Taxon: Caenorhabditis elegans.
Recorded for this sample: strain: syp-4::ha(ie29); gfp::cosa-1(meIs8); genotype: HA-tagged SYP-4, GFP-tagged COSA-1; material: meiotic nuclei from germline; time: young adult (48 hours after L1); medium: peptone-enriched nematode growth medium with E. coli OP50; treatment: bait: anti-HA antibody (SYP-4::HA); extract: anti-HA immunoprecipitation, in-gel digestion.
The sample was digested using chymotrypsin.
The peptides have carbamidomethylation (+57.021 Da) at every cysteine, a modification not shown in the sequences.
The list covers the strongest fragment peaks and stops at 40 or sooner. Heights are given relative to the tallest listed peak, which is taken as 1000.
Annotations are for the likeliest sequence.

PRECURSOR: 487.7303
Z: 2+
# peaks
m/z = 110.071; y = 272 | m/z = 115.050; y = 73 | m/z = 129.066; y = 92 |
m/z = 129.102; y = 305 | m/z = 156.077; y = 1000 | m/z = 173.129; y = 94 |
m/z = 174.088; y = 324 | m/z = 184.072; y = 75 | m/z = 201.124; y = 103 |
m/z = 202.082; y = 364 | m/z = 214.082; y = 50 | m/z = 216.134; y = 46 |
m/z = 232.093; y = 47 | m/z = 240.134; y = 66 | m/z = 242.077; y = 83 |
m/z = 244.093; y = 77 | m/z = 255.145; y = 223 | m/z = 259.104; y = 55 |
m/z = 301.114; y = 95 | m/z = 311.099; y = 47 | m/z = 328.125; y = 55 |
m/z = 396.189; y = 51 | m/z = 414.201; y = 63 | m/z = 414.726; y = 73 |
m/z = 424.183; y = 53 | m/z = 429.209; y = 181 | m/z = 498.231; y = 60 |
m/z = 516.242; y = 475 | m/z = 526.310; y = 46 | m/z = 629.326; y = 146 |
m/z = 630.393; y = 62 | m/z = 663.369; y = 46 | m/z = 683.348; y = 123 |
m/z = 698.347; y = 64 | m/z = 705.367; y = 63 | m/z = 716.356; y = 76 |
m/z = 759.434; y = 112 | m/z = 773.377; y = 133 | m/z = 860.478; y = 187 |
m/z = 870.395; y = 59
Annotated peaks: y1 = 156.077; y2 = 255.145; y4 = 429.209; y5 = 516.242; y6 = 629.326; y7 = 716.356; y8 = 773.377; b2 = 202.082; b3 = 259.104; y5-H2O = 498.231; y7-H2O = 698.347; b2-H2O = 184.072; b3-NH3 = 242.077; b4-H2O = 328.125; a2 = 174.088; internal-SL-CO = 173.129; internal-SL = 201.124; internal-SGS-H2O = 214.082; internal-SGS = 232.093; H immonium = 110.071
Proposed sequence: NSGSLSSSVH
Confidence: 99%
Formula: C38H63N13O17; Monoisotopic mass: 973.4465 Da; Bond coverage: 7 of 9; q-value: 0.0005; Termini: one end was not made by the enzyme; Order not fixed by the main ion series: N1-S2